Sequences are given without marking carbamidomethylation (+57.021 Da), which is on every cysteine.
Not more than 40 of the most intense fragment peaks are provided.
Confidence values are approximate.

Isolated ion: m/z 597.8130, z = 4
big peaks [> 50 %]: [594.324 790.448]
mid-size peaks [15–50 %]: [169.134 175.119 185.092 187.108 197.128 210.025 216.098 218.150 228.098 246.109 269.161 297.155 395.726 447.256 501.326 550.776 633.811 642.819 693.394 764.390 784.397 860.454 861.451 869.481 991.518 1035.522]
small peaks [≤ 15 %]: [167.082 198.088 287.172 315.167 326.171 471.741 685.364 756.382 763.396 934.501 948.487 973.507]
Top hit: RSERGQIDSAPSLGGSPVFTQAK (confidence 99%)
Mods: none | Chemical formula: C101H166N32O35 | Precursor mass error: +1.5 ppm | Matched intensity: 59% | Cleavages seen: 11 of 22 | Protein match: Uncharacterized protein (LtaPh_2108900, A0A640KGJ5) | Species: Leishmania tarentolae | Measured neutral mass: 2387.223 Da
Assigned peaks: 218.15 [y2]; 447.26 [y4]; 594.32 [y5]; 693.39 [y6]; 790.45 [y7]; 395.73 [y7^2+]; 934.50 [y9]; 991.52 [y10]; 471.74 [b8^2+]; 550.78 [b10^2+]; 642.82 [b12^2+]; 756.38 [b15^2+]; 860.45 [y8-17]; 973.51 [y10-18]; 633.81 [b12-18^2+]; 167.08 [internal PS-18]; 169.13 [internal PV-28]; 185.09 [internal PS]; 197.13 [internal PV]; 315.17 [internal SLGG]

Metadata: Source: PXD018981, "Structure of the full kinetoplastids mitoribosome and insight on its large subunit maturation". Organisms in this study: Leishmania tarentolae and Trypanosoma cruzi cruzi. Proteolysis was carried out with trypsin. The measurements used Q Exactive as the mass spectrometer and HCD for fragmentation.